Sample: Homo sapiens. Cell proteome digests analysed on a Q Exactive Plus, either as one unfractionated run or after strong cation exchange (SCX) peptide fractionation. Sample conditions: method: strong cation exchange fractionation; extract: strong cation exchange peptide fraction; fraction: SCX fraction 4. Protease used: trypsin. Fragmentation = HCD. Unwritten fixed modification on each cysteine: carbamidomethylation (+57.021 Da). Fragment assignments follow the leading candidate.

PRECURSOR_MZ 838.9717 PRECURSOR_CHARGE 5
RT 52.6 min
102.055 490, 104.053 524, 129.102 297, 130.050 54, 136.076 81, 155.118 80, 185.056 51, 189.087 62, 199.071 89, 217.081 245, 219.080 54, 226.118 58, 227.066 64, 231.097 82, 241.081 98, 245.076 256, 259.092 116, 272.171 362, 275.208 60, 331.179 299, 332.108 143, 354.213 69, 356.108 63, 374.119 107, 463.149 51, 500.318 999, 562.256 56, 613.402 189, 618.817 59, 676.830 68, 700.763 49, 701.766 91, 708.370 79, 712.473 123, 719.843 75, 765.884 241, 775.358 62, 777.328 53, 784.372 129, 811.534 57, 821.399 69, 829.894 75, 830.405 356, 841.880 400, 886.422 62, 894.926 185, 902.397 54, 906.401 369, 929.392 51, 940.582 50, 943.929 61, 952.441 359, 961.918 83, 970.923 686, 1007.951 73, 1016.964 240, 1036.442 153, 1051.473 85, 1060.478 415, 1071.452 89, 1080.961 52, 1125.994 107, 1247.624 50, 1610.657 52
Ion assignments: 102.055 E immonium, 104.053 M immonium, 129.102 y1-H2O, 189.087 SE-CO internal, 199.071 SE-H2O internal, 217.081 SE internal, 219.080 MS internal, 226.118 PQ internal, 227.066 ED-H2O internal, 231.097 EE-CO internal, 241.081 EE-H2O internal, 245.076 ED internal, 259.092 EE internal, 275.208 y2, 331.179 b3, 332.108 EDS internal, 354.213 PQK internal, 356.108 EED-H2O internal, 374.119 EED internal, 463.149 MSED internal, 500.318 y4, 613.402 y5, 618.817 b11^2, 708.370 y13^2, 712.473 y6, 719.843 b13^2, 765.884 y14^2, 775.358 b14-H2O^2, 784.372 b14^2, 811.534 y7, 821.399 y15-H2O^2, 830.405 y15^2, 841.880 b15^2, 886.422 y16-NH3^2, 894.926 y16^2, 906.401 b16^2, 940.582 y8, 943.929 y17-NH3^2, 952.441 y17^2, 961.918 b17-H2O^2, 970.923 b17^2, 1007.951 y18-H2O^2, 1016.964 y18^2, 1036.442 b18^2, 1051.473 y19-H2O^2, 1060.478 y19^2, 1071.452 b19-NH3^2, 1125.994 y20^2
Proposed peptides:
- KMAPPPKEVEEDSEDEEMSEDEEDDSSGEEVVIPQKK (99%)
Modifications: none
Elemental formula: C172H272N42O75S2
Calculated monoisotopic mass: 4189.8203 Da
Precursor mass error: +0.4 ppm
Explained intensity: 88%
Cleavages seen: 20 of 36